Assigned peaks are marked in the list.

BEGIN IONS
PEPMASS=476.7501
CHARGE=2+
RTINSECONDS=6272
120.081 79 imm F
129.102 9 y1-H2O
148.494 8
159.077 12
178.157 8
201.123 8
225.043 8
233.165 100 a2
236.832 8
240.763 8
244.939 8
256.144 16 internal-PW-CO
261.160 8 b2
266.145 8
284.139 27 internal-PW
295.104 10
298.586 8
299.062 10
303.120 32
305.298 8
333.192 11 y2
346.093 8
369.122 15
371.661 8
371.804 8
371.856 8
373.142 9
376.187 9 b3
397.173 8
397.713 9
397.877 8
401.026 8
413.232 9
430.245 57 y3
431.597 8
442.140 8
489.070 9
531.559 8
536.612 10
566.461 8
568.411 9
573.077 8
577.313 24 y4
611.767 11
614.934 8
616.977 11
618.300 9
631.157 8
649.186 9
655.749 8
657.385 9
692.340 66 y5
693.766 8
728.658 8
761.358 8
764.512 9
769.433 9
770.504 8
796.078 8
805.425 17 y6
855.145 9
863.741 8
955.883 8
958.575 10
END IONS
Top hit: FIDFPWK
Posterior probability: 0.99
Other contenders: none close
Mods: none | Molecular formula: C50H65N9O10 | Bond coverage: 5 of 6 | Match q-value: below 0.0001 | Organism: Chlamydomonas reinhardtii | Measured neutral mass: 951.486 Da | Order not fixed by the main ion series: W6-K7

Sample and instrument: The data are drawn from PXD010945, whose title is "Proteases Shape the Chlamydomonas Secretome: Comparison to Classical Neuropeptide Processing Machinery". This one is from Chlamydomonas reinhardtii. Sample conditions: material: soluble secretome of mating gametes; extract: SDS-PAGE gel slice, tryptic digest. The digesting enzyme was trypsin. Recorded on Orbitrap Fusion.